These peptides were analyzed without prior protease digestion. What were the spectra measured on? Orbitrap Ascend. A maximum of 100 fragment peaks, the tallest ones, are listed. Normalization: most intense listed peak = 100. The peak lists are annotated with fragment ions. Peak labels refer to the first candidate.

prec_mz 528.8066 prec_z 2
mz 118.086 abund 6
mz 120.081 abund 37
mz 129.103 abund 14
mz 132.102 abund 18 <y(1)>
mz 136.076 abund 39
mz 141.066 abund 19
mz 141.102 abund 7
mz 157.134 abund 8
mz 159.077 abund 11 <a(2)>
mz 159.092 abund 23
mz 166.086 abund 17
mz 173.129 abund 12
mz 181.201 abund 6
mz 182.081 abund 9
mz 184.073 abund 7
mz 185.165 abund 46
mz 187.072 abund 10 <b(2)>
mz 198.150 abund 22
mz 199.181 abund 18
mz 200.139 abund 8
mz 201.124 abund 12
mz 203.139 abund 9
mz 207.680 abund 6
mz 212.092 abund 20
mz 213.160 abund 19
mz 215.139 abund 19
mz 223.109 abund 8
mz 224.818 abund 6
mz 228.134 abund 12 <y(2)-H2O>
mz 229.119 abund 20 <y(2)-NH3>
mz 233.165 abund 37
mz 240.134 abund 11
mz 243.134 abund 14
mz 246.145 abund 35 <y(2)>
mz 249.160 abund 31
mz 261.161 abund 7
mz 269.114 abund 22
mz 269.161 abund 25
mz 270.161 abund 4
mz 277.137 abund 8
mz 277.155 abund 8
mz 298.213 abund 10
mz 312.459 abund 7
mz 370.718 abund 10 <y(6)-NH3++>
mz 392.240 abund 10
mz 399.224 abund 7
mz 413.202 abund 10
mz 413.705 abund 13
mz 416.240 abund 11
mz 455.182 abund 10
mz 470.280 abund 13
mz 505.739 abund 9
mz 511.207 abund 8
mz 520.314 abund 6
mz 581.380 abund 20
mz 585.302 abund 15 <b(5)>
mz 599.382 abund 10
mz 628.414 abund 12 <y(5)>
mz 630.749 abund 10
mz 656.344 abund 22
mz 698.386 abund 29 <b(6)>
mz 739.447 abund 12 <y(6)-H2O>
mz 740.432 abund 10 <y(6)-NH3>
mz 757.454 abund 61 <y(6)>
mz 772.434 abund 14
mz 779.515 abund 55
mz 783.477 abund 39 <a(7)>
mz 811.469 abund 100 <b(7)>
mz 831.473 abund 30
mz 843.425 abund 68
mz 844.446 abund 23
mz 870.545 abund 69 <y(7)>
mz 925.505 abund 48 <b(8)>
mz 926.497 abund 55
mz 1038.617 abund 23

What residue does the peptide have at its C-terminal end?
Leucine or isoleucine (L/I)

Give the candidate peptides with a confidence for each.
GEIERLINL
Reliability: high, 99%

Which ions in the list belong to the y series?
y1, y2, y5, y6 and y7.

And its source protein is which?
Protein virilizer homolog (VIRMA, Q69YN4), residues 622 to 630.

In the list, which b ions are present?
b2, b5, b6, b7 and b8.